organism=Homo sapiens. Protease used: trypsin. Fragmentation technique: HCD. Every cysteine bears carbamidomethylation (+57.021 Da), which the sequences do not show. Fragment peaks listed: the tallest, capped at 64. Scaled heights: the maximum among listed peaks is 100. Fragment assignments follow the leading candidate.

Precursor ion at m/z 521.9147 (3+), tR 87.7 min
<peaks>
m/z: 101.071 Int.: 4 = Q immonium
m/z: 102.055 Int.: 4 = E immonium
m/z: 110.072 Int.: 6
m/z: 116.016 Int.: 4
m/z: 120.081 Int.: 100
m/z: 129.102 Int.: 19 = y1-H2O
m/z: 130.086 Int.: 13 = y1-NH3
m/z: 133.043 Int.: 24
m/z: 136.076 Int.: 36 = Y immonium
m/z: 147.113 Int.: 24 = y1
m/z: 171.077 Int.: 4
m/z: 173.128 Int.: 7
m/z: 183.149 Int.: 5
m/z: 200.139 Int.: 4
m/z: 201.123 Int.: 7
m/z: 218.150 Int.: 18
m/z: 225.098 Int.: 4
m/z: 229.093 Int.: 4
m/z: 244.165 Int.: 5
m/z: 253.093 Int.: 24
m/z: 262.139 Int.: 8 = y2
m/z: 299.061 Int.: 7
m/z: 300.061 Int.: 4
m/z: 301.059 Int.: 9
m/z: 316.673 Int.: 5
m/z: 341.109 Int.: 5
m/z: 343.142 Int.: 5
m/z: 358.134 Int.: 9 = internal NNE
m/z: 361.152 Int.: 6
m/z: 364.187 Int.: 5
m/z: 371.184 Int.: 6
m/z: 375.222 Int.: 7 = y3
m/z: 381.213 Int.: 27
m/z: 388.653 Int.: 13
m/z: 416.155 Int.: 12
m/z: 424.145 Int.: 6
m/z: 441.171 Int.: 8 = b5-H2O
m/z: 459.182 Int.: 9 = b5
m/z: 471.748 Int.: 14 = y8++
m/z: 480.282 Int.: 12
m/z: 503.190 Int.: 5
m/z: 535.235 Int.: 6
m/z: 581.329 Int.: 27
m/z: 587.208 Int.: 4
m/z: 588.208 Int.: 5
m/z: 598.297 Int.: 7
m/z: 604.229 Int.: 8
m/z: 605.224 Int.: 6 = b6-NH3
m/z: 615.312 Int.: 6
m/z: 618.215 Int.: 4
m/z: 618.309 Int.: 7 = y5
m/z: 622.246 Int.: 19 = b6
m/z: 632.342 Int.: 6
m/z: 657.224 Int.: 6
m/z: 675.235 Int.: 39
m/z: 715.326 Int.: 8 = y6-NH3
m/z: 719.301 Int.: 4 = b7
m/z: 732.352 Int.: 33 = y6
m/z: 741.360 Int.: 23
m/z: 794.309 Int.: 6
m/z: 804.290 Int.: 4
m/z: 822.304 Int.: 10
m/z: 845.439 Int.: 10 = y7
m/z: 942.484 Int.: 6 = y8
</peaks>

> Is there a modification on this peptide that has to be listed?
No, none to report.

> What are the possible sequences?
TGQGDYPLNNELDK
ID confidence: high, 99%